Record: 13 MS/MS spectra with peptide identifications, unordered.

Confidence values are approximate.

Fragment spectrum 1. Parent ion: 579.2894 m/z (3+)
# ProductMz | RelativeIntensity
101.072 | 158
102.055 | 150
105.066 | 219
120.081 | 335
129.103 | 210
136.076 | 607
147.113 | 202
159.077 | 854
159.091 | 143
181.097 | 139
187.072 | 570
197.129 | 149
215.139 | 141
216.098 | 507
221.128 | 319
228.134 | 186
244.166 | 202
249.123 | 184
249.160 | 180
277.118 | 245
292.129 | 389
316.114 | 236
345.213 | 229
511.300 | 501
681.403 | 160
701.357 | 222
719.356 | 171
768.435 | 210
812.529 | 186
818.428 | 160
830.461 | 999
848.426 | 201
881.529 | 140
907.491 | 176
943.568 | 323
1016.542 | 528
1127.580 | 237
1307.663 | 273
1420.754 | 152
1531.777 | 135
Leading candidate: DAELYQWPIKESEK (0.90)
Mods: none
Measured neutral mass: 1734.846 Da
Peak annotations: y1 = 147.113, y7 = 830.461, y8 = 1016.542, y10 = 1307.663, y11 = 1420.754, b2 = 187.072, b3 = 316.114, y1-H2O = 129.103, y9-NH3 = 1127.580, y12-H2O = 1531.777, a2 = 159.077, YQ internal = 292.129, imm Q = 101.072, imm E = 102.055, imm Y = 136.076, imm W = 159.091

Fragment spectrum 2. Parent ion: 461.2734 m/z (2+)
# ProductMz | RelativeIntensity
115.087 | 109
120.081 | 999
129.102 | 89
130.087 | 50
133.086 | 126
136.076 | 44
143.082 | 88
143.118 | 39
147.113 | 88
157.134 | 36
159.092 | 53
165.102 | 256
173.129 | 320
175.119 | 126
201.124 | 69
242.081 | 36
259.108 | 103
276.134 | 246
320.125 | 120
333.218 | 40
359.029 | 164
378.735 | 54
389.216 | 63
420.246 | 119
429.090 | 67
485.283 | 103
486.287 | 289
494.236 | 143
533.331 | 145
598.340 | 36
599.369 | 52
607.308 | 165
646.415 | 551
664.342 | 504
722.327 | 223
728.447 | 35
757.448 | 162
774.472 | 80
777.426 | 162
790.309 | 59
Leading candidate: FQLLSSVK (0.99)
Mods: none
Measured neutral mass: 920.532 Da
Peak annotations: y1 = 147.113, y3 = 333.218, y4 = 420.246, y5 = 533.331, y6 = 646.415, y7 = 774.472, b2 = 276.134, b3 = 389.216, y1-H2O = 129.102, y1-NH3 = 130.087, y7-NH3 = 757.448, y7-H2O++ = 378.735, b2-NH3 = 259.108, LS-CO internal = 173.129, LS internal = 201.124, imm F = 120.081

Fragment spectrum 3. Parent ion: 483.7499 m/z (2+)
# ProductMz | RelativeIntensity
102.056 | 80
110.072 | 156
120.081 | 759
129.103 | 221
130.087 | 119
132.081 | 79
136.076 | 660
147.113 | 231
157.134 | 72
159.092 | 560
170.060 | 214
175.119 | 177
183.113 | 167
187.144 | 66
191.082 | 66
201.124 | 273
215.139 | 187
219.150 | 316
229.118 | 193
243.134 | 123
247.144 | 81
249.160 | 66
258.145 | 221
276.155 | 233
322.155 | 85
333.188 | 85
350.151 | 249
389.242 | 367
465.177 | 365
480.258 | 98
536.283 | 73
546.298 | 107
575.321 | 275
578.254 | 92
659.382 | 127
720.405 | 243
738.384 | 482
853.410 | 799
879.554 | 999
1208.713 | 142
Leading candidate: IDYWLEK (0.99)
Mods: none
Measured neutral mass: 965.485 Da
Peak annotations: y1 = 147.113, y2 = 276.155, y3 = 389.242, y4 = 575.321, y5 = 738.384, y6 = 853.410, b2 = 229.118, y1-H2O = 129.103, y1-NH3 = 130.087, y2-H2O = 258.145, a2 = 201.124, LE-CO internal = 215.139, LE internal = 243.134, YW-CO internal = 322.155, YW internal = 350.151, DYW internal = 465.177, imm E = 102.056, imm Y = 136.076, imm W = 159.092

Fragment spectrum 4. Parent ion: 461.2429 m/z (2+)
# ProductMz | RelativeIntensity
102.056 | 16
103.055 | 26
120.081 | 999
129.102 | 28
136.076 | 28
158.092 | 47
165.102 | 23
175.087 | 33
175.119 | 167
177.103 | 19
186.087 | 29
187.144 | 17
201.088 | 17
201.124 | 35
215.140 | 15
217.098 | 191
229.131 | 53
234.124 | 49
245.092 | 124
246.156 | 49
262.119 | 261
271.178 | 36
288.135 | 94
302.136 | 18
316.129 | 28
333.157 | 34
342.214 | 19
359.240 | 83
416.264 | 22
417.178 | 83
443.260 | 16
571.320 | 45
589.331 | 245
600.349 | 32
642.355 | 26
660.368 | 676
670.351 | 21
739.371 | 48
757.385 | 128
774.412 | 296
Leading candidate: FNAETLAR (0.99)
Mods: none
Measured neutral mass: 920.471 Da
Peak annotations: y1 = 175.119, y2 = 246.156, y3 = 359.240, y5 = 589.331, y6 = 660.368, y7 = 774.412, b2 = 262.119, b3 = 333.157, y1-NH3 = 158.092, y2-NH3 = 229.131, y3-NH3 = 342.214, y4-NH3 = 443.260, y5-H2O = 571.320, y6-H2O = 642.355, y7-NH3 = 757.385, b2-NH3 = 245.092, b3-NH3 = 316.129, a2 = 234.124, NA internal = 186.087, TL-CO internal = 187.144, AE internal = 201.088, TL internal = 215.140, AET internal = 302.136, imm E = 102.056, imm F = 120.081

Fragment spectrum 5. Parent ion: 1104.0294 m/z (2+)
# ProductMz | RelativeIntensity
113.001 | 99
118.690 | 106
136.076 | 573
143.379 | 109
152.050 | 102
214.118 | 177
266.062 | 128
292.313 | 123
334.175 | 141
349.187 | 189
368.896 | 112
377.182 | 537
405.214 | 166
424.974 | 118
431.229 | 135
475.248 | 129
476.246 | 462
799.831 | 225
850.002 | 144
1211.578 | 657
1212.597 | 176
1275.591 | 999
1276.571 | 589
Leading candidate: AAAYVVDELPAEM[+15.9949]ENLAAADK (0.90)
Mods: oxidation on M13
Measured neutral mass: 2206.044 Da
Peak annotations: y5 = 475.248, y12 = 1275.591, b3 = 214.118, b4 = 377.182, b5 = 476.246, b12-H2O = 1211.578, a4 = 349.187, AYV internal = 334.175, AAYV internal = 405.214, imm Y = 136.076

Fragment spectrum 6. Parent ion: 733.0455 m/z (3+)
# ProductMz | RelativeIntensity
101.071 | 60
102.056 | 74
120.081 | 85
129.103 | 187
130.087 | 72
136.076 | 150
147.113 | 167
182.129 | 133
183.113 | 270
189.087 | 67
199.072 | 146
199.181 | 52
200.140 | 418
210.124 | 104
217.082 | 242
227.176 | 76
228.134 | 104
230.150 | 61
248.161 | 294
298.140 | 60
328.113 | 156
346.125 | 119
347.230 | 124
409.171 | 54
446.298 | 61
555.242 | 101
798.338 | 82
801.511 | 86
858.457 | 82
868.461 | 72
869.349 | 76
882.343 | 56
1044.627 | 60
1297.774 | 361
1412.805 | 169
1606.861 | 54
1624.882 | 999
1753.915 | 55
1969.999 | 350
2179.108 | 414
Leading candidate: QVSEEPDDGPVDKIEIVVTK (0.99)
Mods: none
Measured neutral mass: 2196.115 Da
Peak annotations: y1 = 147.113, y2 = 248.161, y3 = 347.230, y4 = 446.298, y7 = 801.511, y9 = 1044.627, y12 = 1297.774, y13 = 1412.805, y15 = 1624.882, y16 = 1753.915, y18 = 1969.999, b2 = 228.134, y1-H2O = 129.103, y1-NH3 = 130.087, y2-H2O = 230.150, y15-H2O = 1606.861, y16-H2O++ = 868.461, b2-H2O = 210.124, b3-NH3 = 298.140, b5-H2O = 555.242, b8-H2O = 882.343, a1 = 101.071, a2 = 200.140, SE-CO internal = 189.087, SE-H2O internal = 199.072, SE internal = 217.082, PDD internal = 328.113, SEE internal = 346.125, imm E = 102.056

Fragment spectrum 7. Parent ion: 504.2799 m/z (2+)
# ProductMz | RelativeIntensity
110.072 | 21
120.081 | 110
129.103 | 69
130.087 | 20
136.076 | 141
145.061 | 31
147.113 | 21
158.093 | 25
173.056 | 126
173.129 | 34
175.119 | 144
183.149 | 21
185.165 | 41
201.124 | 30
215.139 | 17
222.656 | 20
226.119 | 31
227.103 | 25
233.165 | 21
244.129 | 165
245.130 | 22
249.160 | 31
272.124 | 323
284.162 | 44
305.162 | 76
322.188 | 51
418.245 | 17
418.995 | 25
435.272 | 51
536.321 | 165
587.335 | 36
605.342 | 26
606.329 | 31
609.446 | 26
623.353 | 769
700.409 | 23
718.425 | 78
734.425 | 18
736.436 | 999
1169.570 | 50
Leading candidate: DGVLSTIFR (0.99)
Mods: none
Measured neutral mass: 1006.545 Da
Peak annotations: y1 = 175.119, y2 = 322.188, y3 = 435.272, y4 = 536.321, y5 = 623.353, y6 = 736.436, b2 = 173.056, b3 = 272.124, y1-NH3 = 158.093, y2-NH3 = 305.162, y3-NH3 = 418.245, y5-H2O = 605.342, y5-NH3 = 606.329, y6-H2O = 718.425, a2 = 145.061, a3 = 244.129, LS-CO internal = 173.129, LS internal = 201.124, TI internal = 215.139, imm F = 120.081

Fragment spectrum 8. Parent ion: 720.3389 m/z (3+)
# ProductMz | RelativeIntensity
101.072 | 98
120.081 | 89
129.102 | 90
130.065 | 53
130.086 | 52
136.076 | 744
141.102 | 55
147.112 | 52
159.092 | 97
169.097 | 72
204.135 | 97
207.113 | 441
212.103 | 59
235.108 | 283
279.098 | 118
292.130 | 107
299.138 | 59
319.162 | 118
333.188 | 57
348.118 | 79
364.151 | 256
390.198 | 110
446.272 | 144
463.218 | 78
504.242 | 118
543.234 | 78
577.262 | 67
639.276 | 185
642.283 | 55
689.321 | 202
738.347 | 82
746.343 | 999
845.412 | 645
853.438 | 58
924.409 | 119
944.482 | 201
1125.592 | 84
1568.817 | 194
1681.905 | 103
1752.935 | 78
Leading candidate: SFEVNPSYYQVVGGQNADGK (0.99)
Mods: none
Measured neutral mass: 2157.995 Da
Peak annotations: y1 = 147.112, y2 = 204.135, y3 = 319.162, y4 = 390.198, y5 = 504.242, y7 = 689.321, y8 = 746.343, y9 = 845.412, y10 = 944.482, b2 = 235.108, b3 = 364.151, b4 = 463.218, b5 = 577.262, b8 = 924.409, y1-H2O = 129.102, y1-NH3 = 130.086, a2 = 207.113, NP internal = 212.103, YQ internal = 292.130, NPS internal = 299.138, PSYYQ internal = 639.276, PSYYQV internal = 738.347, imm Q = 101.072, imm F = 120.081, imm Y = 136.076

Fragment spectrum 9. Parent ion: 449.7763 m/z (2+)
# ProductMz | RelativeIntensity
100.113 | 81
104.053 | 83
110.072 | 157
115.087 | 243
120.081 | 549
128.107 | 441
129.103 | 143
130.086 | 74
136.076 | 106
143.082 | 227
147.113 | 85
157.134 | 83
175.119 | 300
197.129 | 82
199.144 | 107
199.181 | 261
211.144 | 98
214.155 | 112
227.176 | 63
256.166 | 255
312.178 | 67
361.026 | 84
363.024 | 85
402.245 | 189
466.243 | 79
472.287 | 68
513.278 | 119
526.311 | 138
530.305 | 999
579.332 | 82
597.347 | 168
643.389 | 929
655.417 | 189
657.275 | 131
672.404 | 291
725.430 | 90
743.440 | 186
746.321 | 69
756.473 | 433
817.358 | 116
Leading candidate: AALIQNLR (0.99)
Mods: none
Measured neutral mass: 897.538 Da
Peak annotations: y1 = 175.119, y3 = 402.245, y4 = 530.305, y5 = 643.389, y6 = 756.473, b2 = 143.082, b3 = 256.166, y4-NH3 = 513.278, a2 = 115.087, LI-CO internal = 199.181, LI internal = 227.176

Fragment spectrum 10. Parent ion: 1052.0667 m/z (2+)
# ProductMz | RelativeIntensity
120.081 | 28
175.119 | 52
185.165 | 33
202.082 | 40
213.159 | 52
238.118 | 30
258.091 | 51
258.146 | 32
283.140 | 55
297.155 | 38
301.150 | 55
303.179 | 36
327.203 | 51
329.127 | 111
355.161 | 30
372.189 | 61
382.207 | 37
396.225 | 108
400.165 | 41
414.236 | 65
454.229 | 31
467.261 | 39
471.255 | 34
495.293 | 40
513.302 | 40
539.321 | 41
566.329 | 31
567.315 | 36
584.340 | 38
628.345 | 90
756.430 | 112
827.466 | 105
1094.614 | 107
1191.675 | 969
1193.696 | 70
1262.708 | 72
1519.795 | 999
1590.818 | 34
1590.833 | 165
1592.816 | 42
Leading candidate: VLNSVAPC[+57.0215]APPGIAPELLER (0.99)
Mods: carbamidomethylation on C8
Measured neutral mass: 2102.119 Da
Peak annotations: y1 = 175.119, y6 = 756.430, y7 = 827.466, y10 = 1094.614, y11 = 1191.675, y12 = 1262.708, y14 = 1519.795, y15 = 1590.833, b2 = 213.159, b3 = 327.203, b4 = 414.236, b5 = 513.302, b6 = 584.340, b4-H2O = 396.225, b5-H2O = 495.293, b6-H2O = 566.329, b6-NH3 = 567.315, a2 = 185.165, NS internal = 202.082, PC[+57.0215] internal = 258.091, SVA internal = 258.146, NSV-H2O internal = 283.140, NSV internal = 301.150, APC[+57.0215] internal = 329.127, NSVA internal = 372.189, APC[+57.0215]A internal = 400.165

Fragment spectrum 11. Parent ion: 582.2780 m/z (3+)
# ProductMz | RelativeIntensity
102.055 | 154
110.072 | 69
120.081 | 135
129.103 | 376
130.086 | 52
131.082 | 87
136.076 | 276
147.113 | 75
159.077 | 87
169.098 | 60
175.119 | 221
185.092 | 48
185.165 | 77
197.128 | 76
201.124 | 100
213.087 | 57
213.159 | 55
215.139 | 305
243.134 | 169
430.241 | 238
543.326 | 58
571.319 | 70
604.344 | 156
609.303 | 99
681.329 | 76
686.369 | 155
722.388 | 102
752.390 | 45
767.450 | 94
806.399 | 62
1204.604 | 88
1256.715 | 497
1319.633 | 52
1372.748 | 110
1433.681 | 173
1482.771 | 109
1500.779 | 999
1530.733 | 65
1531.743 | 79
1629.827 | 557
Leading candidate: VDPNDLSPQFDADRR (0.90)
Mods: none
Measured neutral mass: 1743.812 Da
Peak annotations: y1 = 175.119, y10 = 1204.604, y11 = 1319.633, y12 = 1433.681, y13 = 1530.733, imm F = 120.081, y13 iso1 = 1531.743

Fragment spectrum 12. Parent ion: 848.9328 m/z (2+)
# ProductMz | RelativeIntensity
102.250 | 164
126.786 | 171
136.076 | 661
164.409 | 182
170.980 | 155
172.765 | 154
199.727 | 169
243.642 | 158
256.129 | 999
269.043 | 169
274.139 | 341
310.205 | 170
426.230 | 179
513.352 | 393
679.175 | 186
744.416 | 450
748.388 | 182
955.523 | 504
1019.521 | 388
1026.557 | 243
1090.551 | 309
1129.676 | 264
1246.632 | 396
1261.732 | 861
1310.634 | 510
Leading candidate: SSVLGYAAEAAEM[+15.9949]ILR (0.90)
Mods: oxidation on M13
Measured neutral mass: 1695.851 Da
Peak annotations: y6 = 748.388, y9 = 1019.521, y10 = 1090.551, y12 = 1310.634, b3 = 274.139, y9-CH4SO = 955.523, y10-CH4SO = 1026.557, y12-CH4SO = 1246.632, b3-H2O = 256.129, b5-H2O = 426.230, imm Y = 136.076

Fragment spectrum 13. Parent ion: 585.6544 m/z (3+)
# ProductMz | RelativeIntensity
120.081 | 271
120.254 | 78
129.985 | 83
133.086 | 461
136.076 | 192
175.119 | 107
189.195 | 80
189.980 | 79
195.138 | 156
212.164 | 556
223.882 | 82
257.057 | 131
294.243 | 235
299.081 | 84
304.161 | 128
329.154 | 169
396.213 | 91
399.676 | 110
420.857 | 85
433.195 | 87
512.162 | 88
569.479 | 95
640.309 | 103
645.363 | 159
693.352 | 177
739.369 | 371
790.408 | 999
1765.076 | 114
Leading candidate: APWEGVVLIPFIEER (0.90)
Mods: none
Measured neutral mass: 1753.941 Da
Peak annotations: y1 = 175.119, y2 = 304.161, y5 = 693.352, y6 = 790.408, b6 = 640.309, b7 = 739.369, imm F = 120.081

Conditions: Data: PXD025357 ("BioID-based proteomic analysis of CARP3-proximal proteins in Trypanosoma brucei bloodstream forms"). The sample derives from Trypanosoma brucei. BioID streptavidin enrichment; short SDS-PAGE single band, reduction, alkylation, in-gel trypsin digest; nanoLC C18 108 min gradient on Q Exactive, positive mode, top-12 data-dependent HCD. Proteolysis was carried out with trypsin. Instrument used: Q Exactive. Fragments with a clear isotope pattern were recalculated as singly charged ions.